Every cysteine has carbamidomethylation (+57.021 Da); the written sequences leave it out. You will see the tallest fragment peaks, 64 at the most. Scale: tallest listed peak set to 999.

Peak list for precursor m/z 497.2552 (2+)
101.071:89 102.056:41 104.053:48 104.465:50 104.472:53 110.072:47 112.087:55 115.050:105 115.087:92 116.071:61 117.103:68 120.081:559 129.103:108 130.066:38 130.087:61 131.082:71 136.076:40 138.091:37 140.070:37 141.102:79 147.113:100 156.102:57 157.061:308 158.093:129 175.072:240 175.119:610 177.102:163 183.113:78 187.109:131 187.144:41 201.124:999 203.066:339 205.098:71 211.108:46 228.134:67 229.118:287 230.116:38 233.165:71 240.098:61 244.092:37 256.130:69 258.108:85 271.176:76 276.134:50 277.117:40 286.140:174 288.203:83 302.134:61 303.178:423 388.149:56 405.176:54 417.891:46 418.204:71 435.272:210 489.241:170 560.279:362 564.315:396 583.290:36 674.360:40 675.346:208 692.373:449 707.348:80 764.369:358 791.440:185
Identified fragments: y1 +R at 175.119, y2 +I at 288.203, y3 +F at 435.272, y4 +E at 564.315, y5 +Q at 692.373, y6 +V at 791.440, b2 +SD at 203.066, b3 +V at 302.134, y1-NH3 at 158.093, y2-NH3 at 271.176, y5-H2O at 674.360, y5-NH3 at 675.346, a2 at 175.072, int(QEF) at 405.176, Imm-Q at 101.071, Imm-E at 102.056, Imm-R-NH3 at 112.087, Imm-F at 120.081
Leading candidate: SDVQEFIR
Probability correct: 0.99
Competing matches: none
PTMs: none
Precursor error: +3.2 ppm
Bond coverage: 6 of 7
Organism: Bordetella bronchiseptica
Precursor neutral mass: 992.496 Da
Residues whose order the peaks leave open: S1-D2

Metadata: Organism of origin: Bordetella bronchiseptica. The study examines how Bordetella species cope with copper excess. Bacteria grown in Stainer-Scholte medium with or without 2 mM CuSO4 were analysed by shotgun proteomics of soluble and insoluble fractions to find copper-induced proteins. Sample details: material: cells; medium: Stainer-Scholte medium. Digestion protease: trypsin. The mass spectrometer used for acquisition was Q Exactive.